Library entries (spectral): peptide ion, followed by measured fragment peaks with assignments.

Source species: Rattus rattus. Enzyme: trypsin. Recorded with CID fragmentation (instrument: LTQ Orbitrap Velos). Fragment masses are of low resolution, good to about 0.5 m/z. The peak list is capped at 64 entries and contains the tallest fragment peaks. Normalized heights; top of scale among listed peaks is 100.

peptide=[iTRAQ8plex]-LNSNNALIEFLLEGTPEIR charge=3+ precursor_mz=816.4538
> 967.96 (100%) [b15++]
> 711.19 (70%) [b10++]
> 767.76 (66%) [b11++]
> 514.31 (65%) [y4]
> 637.45 (65%) [b9++]
> 654.41 (53%) [y6-H2O]
> 672.41 (50%) [y6]
> 824.34 (39%) [b12++]
> 888.81 (38%) [b13++]
> 783.50 (35%)
> 896.57 (24%) [y8-H2O]
> 1031.66 (22%) [b7]
> 784.54 (21%)
> 917.34 (20%) [b14++]
> 573.06 (18%) [b8++]
> 1144.75 (18%) [b8]
> 515.35 (18%)
> 655.37 (16%)
> 615.38 (15%) [y5]
> 673.43 (14%) [y6 isotope]
> 1072.10 (14%)
> 1273.72 (13%) [b9]
> 914.60 (11%) [y8]
> 897.55 (9%)
> 1274.77 (8%) [b9 isotope]
> 1137.54 (8%) [b18++]
> 918.52 (8%)
> 958.92 (8%) [y17++ or b15-H2O++]
> 288.29 (8%) [y2]
> 516.34 (8%)
> 1145.75 (7%) [b8 isotope]
> 1009.64 (7%) [y9-H2O]
> 915.65 (7%) [y8 isotope]
> 1534.90 (7%)
> 697.09 (7%)
> 1128.66 (6%)
> 945.86 (6%)
> 418.43 (6%) [b1]
> 785.91 (6%)
> 1010.68 (6%) [y9-H2O isotope]
> 944.97 (5%)
> 1421.78 (5%)
> 879.94 (5%)
> 459.78 (5%)
> 1285.72 (5%) [y11-H2O]
> 1032.59 (5%) [b7 isotope]
> 616.40 (4%) [y5 isotope]
> 390.20 (4%)
> 1420.81 (4%) [b10]
> 745.40 (4%)
> 954.19 (4%)
> 1533.79 (4%) [b11]
> 781.28 (4%)
> 847.50 (4%) [b5]
> 356.30 (4%)
> 765.60 (3%) [y13++]
> 706.50 (3%)
> 968.87 (3%)
> 964.08 (3%)
> 632.41 (3%)
> 930.70 (3%)
> 825.06 (3%)
> 1007.84 (3%)
> 633.57 (3%)
Confidence: 99%

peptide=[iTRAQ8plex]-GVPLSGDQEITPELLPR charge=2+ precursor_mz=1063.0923
> 1665.86 (100%)
> 1664.85 (56%) [y15]
> 1666.87 (34%)
> 461.32 (34%) [b2]
> 1822.06 (30%)
> 362.26 (19%) [b1]
> 433.33 (19%) [a2]
> 1196.69 (18%)
> 724.52 (14%) [y6]
> 1195.81 (13%) [y10]
> 930.60 (13%) [b7]
> 1821.00 (12%)
> 1179.69 (10%)
> 825.64 (9%) [y7]
> 931.61 (8%) [b7 isotope]
> 1178.76 (8%) [y10-NH3]
> 938.60 (7%) [y8]
> 1854.86 (7%)
> 826.63 (7%)
> 1455.77 (6%) [y13 isotope]
> 1187.65 (6%) [b9]
> 1823.11 (6%)
> 498.30 (6%) [y4]
> 1454.69 (6%) [y13]
> 434.47 (5%)
> 1300.77 (5%) [b10]
> 1402.68 (5%) [b11 isotope]
> 725.47 (5%) [y6 isotope]
> 1647.88 (5%) [y15-NH3]
> 1765.08 (5%)
> 1401.83 (5%) [b11]
> 1368.76 (4%)
> 1367.86 (4%) [y12]
> 1031.96 (4%)
> 1301.70 (4%) [b10 isotope]
> 1907.90 (4%)
> 1197.61 (4%)
> 1383.79 (4%) [b11-H2O]
> 1906.66 (4%)
> 939.58 (3%) [y8 isotope]
> 671.49 (3%) [b4]
> 1628.88 (3%)
> 1855.78 (3%)
> 833.33 (3%)
> 1188.67 (3%) [b9 isotope]
> 462.42 (3%) [b2 isotope]
> 1621.79 (3%)
> 460.39 (3%)
> 1764.42 (3%)
> 758.59 (3%) [b5]
> 1627.84 (3%) [b13]
> 1384.87 (2%)
> 1979.75 (2%)
> 385.39 (2%) [y3]
> 1778.05 (2%)
> 499.37 (2%) [y4 isotope]
> 1978.52 (2%)
> 1568.95 (2%)
> 1622.68 (2%)
> 1456.87 (2%)
> 672.62 (2%) [b4 isotope]
> 1905.44 (2%)
> 1310.67 (2%) [y11]
> 1982.40 (2%)
Confidence: 99%

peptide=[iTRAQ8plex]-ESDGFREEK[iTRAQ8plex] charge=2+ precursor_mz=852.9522
> 1069.66 (100%) [y6]
> 636.41 (93%) [b3]
> 1400.72 (66%)
> 1070.63 (41%) [y6 isotope]
> 1401.72 (37%)
> 780.54 (33%)
> 1271.66 (28%) [y8]
> 1272.67 (26%) [y8 isotope]
> 1382.69 (25%)
> 434.31 (24%) [b1]
> 1486.71 (23%)
> 637.40 (20%) [b3 isotope]
> 1254.65 (18%) [b8]
> 1383.70 (18%)
> 451.39 (17%) [y1]
> 520.36 (16%)
> 1487.69 (16%)
> 781.61 (15%)
> 535.41 (14%) [y6++]
> 743.84 (14%)
> 691.65 (12%)
> 816.63 (11%)
> 823.16 (11%)
> 521.33 (11%) [b2]
> 484.35 (11%)
> 562.41 (10%) [y2-H2O]
> 1253.85 (10%)
> 618.37 (10%) [b3-H2O]
> 1485.73 (10%)
> 1562.79 (9%)
> 389.34 (9%)
> 1484.68 (9%)
> 1558.87 (9%)
> 1255.62 (9%) [b8 isotope]
> 748.57 (9%)
> 635.51 (8%)
> 1068.65 (8%)
> 580.40 (8%) [y2]
> 1184.66 (8%) [y7]
> 1125.60 (8%) [b7]
> 483.35 (7%)
> 744.51 (7%)
> 1399.76 (7%)
> 665.50 (6%)
> 822.27 (6%)
> 1560.77 (6%)
> 503.33 (6%) [b2-H2O]
> 1273.60 (6%)
> 375.34 (6%)
> 619.33 (6%)
> 1543.86 (6%)
> 817.61 (6%)
> 742.77 (6%)
> 534.41 (6%)
> 1541.80 (5%)
> 821.41 (5%)
> 1545.88 (5%)
> 762.58 (5%)
> 1542.87 (5%)
> 765.52 (5%)
> 564.38 (5%)
> 763.56 (5%)
> 692.48 (5%)
> 1561.82 (5%)
Confidence: 99%

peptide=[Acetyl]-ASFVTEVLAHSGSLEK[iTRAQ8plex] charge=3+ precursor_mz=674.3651
> 580.37 (100%) [y2]
> 451.38 (80%) [y1]
> 712.65 (36%) [b14-H2O++]
> 776.54 (27%) [b7]
> 779.10 (24%) [y12-H2O++]
> 1310.60 (23%) [b13-H2O]
> 788.16 (18%) [y12++]
> 612.50 (18%) [b12-H2O++]
> 786.20 (17%) [b15++]
> 889.54 (17%) [b8]
> 447.27 (16%) [b4]
> 960.53 (15%) [b9]
> 693.49 (15%) [y3]
> 581.37 (15%) [y2 isotope]
> 1097.64 (15%) [b10]
> 562.38 (14%) [y2-H2O]
> 777.50 (14%) [b7 isotope]
> 531.39 (12%) [y7++]
> 348.22 (11%) [b3]
> 566.92 (11%) [y8++]
> 549.36 (10%) [b10++]
> 1311.60 (10%) [b13-H2O isotope]
> 330.21 (10%) [b3-H2O]
> 828.69 (9%) [y13-H2O++]
> 452.35 (8%) [y1 isotope]
> 780.44 (8%) [y4]
> 1328.63 (8%) [b13]
> 837.48 (8%)
> 530.24 (7%) [b5-H2O]
> 557.94 (7%)
> 859.24 (7%)
> 728.51 (7%) [y11-H2O++]
> 623.53 (7%) [y9++]
> 611.22 (7%)
> 548.30 (6%) [b5]
> 901.81 (6%)
> 890.54 (6%) [b8 isotope]
> 682.33 (6%)
> 522.34 (6%)
> 621.53 (6%) [b12++]
> 902.52 (6%)
> 1098.57 (6%) [b10 isotope]
> 838.20 (6%)
> 579.36 (6%)
> 602.24 (6%)
> 698.58 (5%)
> 961.56 (5%) [b9 isotope]
> 1329.62 (5%) [b13 isotope]
> 1241.55 (4%) [b12]
> 770.25 (4%)
> 603.39 (4%)
> 614.33 (4%)
> 819.71 (4%)
> 450.38 (4%)
> 900.61 (4%)
> 721.72 (4%)
> 630.97 (4%)
> 1242.61 (4%) [b12 isotope]
> 535.34 (4%)
> 677.36 (3%) [b6]
> 347.27 (3%) [y3++]
> 737.46 (3%) [y11++]
> 615.10 (3%)
> 795.44 (3%)
Confidence: 99%

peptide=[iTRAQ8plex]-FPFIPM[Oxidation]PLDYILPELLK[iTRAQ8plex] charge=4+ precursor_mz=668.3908
> 809.57 (100%) [y11++ or b4]
> 931.90 (55%) [y13++]
> 452.45 (52%) [b1 or y5++]
> 451.38 (42%) [y1]
> 810.54 (34%)
> 621.59 (33%)
> 959.53 (22%)
> 564.41 (21%) [y2]
> 696.40 (19%) [b3]
> 828.34 (14%) [b11++]
> 960.62 (11%)
> 903.53 (10%) [y5]
> 846.53 (10%)
> 706.34 (8%)
> 340.24 (8%)
> 697.73 (7%)
> 707.05 (6%)
> 1185.71 (5%)
> 508.65 (5%)
> 677.52 (4%) [y3]
> 453.38 (4%)
> 392.10 (4%)
> 480.26 (4%)
> 808.59 (4%)
> 904.63 (4%) [y5 isotope]
> 1186.66 (4%)
> 885.74 (4%)
> 741.35 (4%)
> 622.74 (4%)
> 610.46 (4%)
> 790.43 (4%)
> 811.67 (4%)
> 424.26 (4%) [a1]
> 608.72 (4%)
> 593.41 (3%)
> 602.03 (3%)
> 847.68 (3%)
> 771.74 (3%)
> 733.41 (3%)
> 405.59 (3%)
> 703.46 (3%)
> 275.07 (3%)
> 707.90 (3%)
> 795.44 (3%)
> 559.15 (3%)
> 806.83 (3%)
> 734.89 (3%)
> 201.23 (2%)
> 227.13 (2%)
> 1054.82 (2%)
> 820.60 (2%)
> 938.71 (2%)
> 348.94 (2%)
> 738.09 (2%)
> 454.41 (2%)
> 697.07 (2%)
> 525.54 (2%)
> 1298.69 (2%)
> 758.27 (2%)
> 587.56 (2%)
> 563.60 (2%)
> 606.34 (2%)
> 859.45 (2%)
> 829.31 (2%)
Confidence: 99%